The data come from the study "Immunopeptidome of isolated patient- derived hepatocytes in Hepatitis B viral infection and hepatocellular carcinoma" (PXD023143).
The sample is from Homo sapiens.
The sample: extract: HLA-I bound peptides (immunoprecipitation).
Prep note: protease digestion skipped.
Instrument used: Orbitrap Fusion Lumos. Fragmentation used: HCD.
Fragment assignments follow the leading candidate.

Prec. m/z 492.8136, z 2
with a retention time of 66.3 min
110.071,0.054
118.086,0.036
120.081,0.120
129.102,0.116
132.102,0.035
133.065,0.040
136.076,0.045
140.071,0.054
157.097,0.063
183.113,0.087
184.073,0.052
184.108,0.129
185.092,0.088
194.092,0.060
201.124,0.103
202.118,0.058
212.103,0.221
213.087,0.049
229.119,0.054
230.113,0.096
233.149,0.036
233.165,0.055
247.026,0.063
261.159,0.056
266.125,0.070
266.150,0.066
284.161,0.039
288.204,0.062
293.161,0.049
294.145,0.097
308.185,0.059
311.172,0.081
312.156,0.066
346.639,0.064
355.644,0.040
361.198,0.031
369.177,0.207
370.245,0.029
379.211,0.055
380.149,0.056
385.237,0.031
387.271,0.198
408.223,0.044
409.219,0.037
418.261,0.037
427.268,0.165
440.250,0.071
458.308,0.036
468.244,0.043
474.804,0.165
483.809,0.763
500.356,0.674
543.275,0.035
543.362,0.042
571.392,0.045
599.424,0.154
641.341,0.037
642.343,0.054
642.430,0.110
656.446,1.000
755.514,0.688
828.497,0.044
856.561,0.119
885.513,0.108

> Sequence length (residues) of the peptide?
Its length is 9 residues.

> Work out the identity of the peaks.
132.102 = y1 +L, 288.204 = y2 +R, 387.271 = y3 +V, 500.356 = y4 +I, 599.424 = y5 +V, 656.446 = y6 +G, 755.514 = y7 +V, 856.561 = y8 +T, 230.113 = b2 +QT, 427.268 = b8(2+), 370.245 = y3-17, 212.103 = b2-18, 213.087 = b2-17, 311.172 = b3-18, 312.156 = b3-17, 369.177 = b4-17, 468.244 = b5-17, 418.261 = b8-18(2+), 202.118 = a2, 483.809 = prec-18(2+), 129.102 = internal VG-28, 157.097 = internal VG, 183.113 = internal TV-18, 201.124 = internal TV

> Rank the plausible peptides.
QTVGVIVRL
Confidence: 99%

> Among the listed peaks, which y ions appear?
y1, y2, y3, y4, y5, y6, y7 and y8.

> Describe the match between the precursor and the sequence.
The calculated value is m/z 492.8137, and the resulting error is -0.1 ppm.

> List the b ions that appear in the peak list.
b2 and b8.

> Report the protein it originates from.
Transcription elongation factor SPT5 (SUPT5H, O00267), residues 545 to 553.